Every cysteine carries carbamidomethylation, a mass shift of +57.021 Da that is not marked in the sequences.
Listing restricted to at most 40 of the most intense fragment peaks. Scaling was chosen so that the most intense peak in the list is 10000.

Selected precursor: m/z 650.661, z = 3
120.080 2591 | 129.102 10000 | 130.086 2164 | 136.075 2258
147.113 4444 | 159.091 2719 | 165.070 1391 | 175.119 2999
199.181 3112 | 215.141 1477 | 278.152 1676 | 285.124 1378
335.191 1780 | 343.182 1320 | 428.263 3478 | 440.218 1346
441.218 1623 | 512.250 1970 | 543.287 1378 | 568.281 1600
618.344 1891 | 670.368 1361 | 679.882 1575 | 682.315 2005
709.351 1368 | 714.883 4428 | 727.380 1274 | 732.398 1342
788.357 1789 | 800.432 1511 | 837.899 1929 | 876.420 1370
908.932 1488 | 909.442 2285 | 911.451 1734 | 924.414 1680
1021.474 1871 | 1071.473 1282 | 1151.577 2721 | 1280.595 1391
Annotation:
- y1, 147.113
- y3, 441.218
- y4, 512.250
- y9, 1151.577
- y10, 1280.595
- y11++, 709.351
- y14++, 837.899
- y15++, 911.451
- b6, 670.368
- y1-H2O, 129.102
- y1-NH3, 130.086
- imm. F, 120.080
- imm. Y, 136.075
Top hit: KFSAVHEFQNLHAMYK [confident]
Mods: none | Theoretical neutral mass: 1948.9618 Da | Share of listed intensity explained: 41% | Bonds covered: 8 of 15 | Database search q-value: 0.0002 | Taxon: Mus musculus | Precursor neutral mass: 1948.961 Da | Order taken from the database: S3-V5, F8-H12, M14-Y15

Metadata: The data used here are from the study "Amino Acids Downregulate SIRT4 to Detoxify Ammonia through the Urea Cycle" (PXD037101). Sample organism: Mus musculus. The study asks how amino acids regulate ammonia removal and shows that SIRT4 removes lysine carbamylation from ornithine transcarbamylase (OTC K307) to inactivate it. These two runs are carbamyl-lysine-enriched peptide analyses of mouse liver, used to screen for carbamylated proteins. Experimental condition: material: liver; extract: carbamyl-lysine peptide immunoenrichment. Proteins were cut into peptides with trypsin. Fragmentation by HCD; spectra measured on Orbitrap Fusion Lumos.